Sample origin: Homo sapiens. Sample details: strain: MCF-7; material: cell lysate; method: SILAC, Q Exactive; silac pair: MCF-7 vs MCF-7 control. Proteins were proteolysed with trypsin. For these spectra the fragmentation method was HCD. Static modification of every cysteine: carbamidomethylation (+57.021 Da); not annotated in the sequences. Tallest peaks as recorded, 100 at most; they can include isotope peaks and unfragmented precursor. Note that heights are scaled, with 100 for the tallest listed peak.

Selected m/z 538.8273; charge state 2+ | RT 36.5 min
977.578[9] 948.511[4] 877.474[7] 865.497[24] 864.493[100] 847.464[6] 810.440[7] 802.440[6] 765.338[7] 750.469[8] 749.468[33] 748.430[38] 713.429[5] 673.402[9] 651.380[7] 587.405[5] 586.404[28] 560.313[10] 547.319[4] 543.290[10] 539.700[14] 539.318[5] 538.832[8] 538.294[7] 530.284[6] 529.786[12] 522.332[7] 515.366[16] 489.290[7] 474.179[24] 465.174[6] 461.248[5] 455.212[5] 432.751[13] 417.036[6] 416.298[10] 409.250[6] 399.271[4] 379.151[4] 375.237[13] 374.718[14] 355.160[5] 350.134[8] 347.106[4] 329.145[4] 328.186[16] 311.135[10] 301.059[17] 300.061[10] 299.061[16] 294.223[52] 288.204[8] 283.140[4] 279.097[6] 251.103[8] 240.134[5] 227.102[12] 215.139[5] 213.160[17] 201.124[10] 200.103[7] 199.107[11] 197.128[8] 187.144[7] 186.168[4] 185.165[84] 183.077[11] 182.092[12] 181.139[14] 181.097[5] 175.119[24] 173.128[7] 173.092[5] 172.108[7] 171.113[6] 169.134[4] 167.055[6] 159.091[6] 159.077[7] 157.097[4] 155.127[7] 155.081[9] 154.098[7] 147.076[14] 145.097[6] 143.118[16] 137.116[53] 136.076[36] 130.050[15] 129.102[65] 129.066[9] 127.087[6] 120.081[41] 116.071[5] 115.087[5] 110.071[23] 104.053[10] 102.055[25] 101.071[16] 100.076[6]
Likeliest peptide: VIDYAVKIR
Confidence: near certain, 99%
Elemental formula: C50H85N13O13 | Precursor mass error: +1.0 ppm | Protein match: Electron transfer flavoprotein subunit beta (ETFB, P38117) | Position in protein: 13-21 | Order taken from the database: none
Peak annotations:
136.076	imm. Y
175.119	y1
185.165	a2
186.168	a2+i
213.160	b2
288.204	y2
328.186	b3
350.134	int DYA
375.237	y6²⁺
399.271	y3-NH3
416.298	y3
432.751	y7²⁺
489.290	y8²⁺
515.366	y4
586.404	y5
587.405	y5+i
749.468	y6
750.469	y6+i
847.464	y7-NH3
864.493	y7
865.497	y7+i
977.578	y8